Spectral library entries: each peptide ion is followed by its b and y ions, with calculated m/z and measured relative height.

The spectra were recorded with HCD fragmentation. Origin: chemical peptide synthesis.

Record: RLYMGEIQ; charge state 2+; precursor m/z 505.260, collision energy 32
147.076 57 y(1)
260.160 10 y(2)
433.256 4 b(3)
564.296 8 b(4)
621.318 8 b(5)
750.360 100 b(6)
863.444 19 b(7)

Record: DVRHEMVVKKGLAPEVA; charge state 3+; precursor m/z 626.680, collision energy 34
189.123 63 y(2)
215.103 14 b(2)
319.156 54 b(5)(2+)
371.204 21 b(3)
384.677 56 b(6)(2+)
415.219 22 y(4)
434.211 47 b(7)(2+)
508.263 19 b(4)
599.340 9 y(6)
611.840 10 b(10)(2+)
637.305 37 b(5)
640.351 11 b(11)(2+)
696.893 25 b(12)(2+)
732.411 100 b(13)(2+)
768.346 29 b(6)
780.938 11 b(14)(2+)
845.459 83 b(15)(2+)
867.414 43 b(7)
966.483 42 b(8)
1094.578 15 b(9)

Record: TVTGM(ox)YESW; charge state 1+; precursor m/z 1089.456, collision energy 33
201.123 77 b(2)
205.097 47 y(1)
292.129 100 y(2)
302.171 27 b(3)
359.193 74 b(4)
506.228 97 b(5)
584.235 21 y(4)
669.291 21 b(6)
798.334 9 b(7)

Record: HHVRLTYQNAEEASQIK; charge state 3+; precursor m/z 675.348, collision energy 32
147.113 15 y(1)
260.197 9 y(2)
275.125 15 b(2)
372.717 3 b(6)(2+)
388.255 2 y(3)
454.248 4 b(7)(2+)
475.287 5 y(4)
518.278 10 b(8)(2+)
546.325 7 y(5)
575.299 14 b(9)(2+)
610.818 8 b(10)(2+)
675.339 100 b(11)(2+)
739.860 12 b(12)(2+)
775.379 10 b(13)(2+)
804.410 9 y(7)
818.895 27 b(14)(2+)
825.926 2 y(14)(2+)
875.447 26 y(8)
875.460 26 y(15)(2+)
882.924 4 b(15)(2+)
907.490 4 b(7)
943.990 14 y(16)(2+)
989.490 4 y(9)
1035.548 3 b(8)
1149.591 2 b(9)

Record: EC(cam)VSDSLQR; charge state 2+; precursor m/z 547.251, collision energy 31
175.119 16 y(1)
290.081 28 b(2)
303.178 8 y(2)
389.149 3 b(3)
416.262 7 y(3)
482.729 6 y(8)(2+)
503.294 32 y(4)
618.321 25 y(5)
705.353 100 y(6)
804.421 57 y(7)

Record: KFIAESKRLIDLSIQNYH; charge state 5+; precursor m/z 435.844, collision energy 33
156.077 100 y(1)
276.171 5 b(2)
281.124 1 y(4)(2+)
319.140 12 y(2)
389.255 6 b(3)
433.183 11 y(3)
434.591 8 b(11)(3+)
460.292 4 b(4)
472.285 2 b(12)(3+)
501.296 2 b(13)(3+)
537.327 1 b(9)(2+)
561.242 4 y(4)
589.334 3 b(5)
593.869 4 b(10)(2+)
651.382 16 b(11)(2+)
707.924 5 b(12)(2+)
751.440 5 b(13)(2+)

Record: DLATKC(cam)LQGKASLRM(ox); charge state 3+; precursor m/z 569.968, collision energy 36
166.053 100 y(1)
229.118 88 b(2)
297.157 4 y(5)(2+)
300.155 18 b(3)
322.154 9 y(2)
361.205 5 y(6)(2+)
389.716 6 y(7)(2+)
401.203 5 b(4)
435.238 7 y(3)
453.745 2 y(8)(2+)
510.287 15 y(9)(2+)
522.270 24 y(4)
558.298 17 b(10)(2+)
590.302 26 y(10)(2+)
593.308 38 y(5)
654.350 21 y(11)(2+)
689.329 7 b(6)
704.874 31 y(12)(2+)
721.403 5 y(6)
740.392 43 y(13)(2+)
778.424 20 y(7)
802.413 4 b(7)
906.483 6 y(8)
1019.567 4 y(9)
1115.588 4 b(10)
1179.597 3 y(10)

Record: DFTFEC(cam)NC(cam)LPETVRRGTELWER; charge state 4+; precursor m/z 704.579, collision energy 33
175.119 22 y(1)
263.103 23 b(2)
364.150 13 b(3)
468.257 2 y(11)(3+)
523.773 3 y(8)(2+)
543.622 9 y(13)(3+)
581.316 4 y(14)(3+)
603.325 3 y(4)
634.660 8 y(15)(3+)
651.357 3 y(10)(2+)
672.674 20 y(16)(3+)
701.881 4 y(11)(2+)
726.018 72 y(17)(3+)
769.032 100 y(18)(3+)
814.929 8 y(13)(2+)
818.055 86 y(19)(3+)
833.415 3 y(6)
851.737 81 y(20)(3+)
871.471 5 y(14)(2+)
890.437 3 y(7)
951.486 3 y(15)(2+)

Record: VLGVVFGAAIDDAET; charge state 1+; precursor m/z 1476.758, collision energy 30
213.160 14 b(2)
270.181 55 b(3)
369.250 100 b(4)
468.318 29 b(5)
672.408 20 b(7)
743.445 40 b(8)
814.482 64 b(9)
862.379 10 y(9)
927.566 10 b(10)
1009.447 15 y(10)

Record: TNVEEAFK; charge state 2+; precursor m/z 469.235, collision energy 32
147.113 69 y(1)
216.098 100 b(2)
294.181 49 y(2)
315.166 11 b(3)
365.218 44 y(3)
494.261 53 y(4)
623.304 76 y(5)
722.372 85 y(6)
836.415 16 y(7)

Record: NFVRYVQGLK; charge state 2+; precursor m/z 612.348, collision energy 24
147.113 66 y(1)
260.197 14 y(2)
262.119 12 b(2)
317.218 48 y(3)
361.187 3 b(3)
390.214 30 b(6)(2+)
445.277 12 y(4)
454.243 5 b(7)(2+)
481.793 14 y(8)(2+)
482.754 30 b(8)(2+)
517.288 14 b(4)
539.296 12 b(9)(2+)
555.327 4 y(9)(2+)
707.409 12 y(6)
779.420 27 b(6)
863.510 12 y(7)
907.478 44 b(7)
962.578 11 y(8)
964.500 55 b(8)
1077.584 100 b(9)

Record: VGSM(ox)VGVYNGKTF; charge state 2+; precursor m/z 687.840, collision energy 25
157.097 10 b(2)
166.086 13 y(1)
244.129 12 b(3)
267.134 68 y(2)
391.165 67 b(4)
395.229 11 y(3)
452.250 33 y(4)
490.233 59 b(5)
492.761 1 y(9)(2+)
547.254 27 b(6)
554.776 4 b(11)(2+)
566.293 49 y(5)
605.300 53 b(12)(2+)
609.795 21 y(11)(2+)
638.306 17 y(12)(2+)
646.323 41 b(7)
729.357 82 y(6)
809.386 15 b(8)
828.425 16 y(7)
885.446 100 y(8)
923.429 9 b(9)
980.451 6 b(10)
984.515 33 y(9)
1108.546 16 b(11)
1131.550 5 y(10)
1209.593 2 b(12)
1218.582 4 y(11)
1275.604 11 y(12)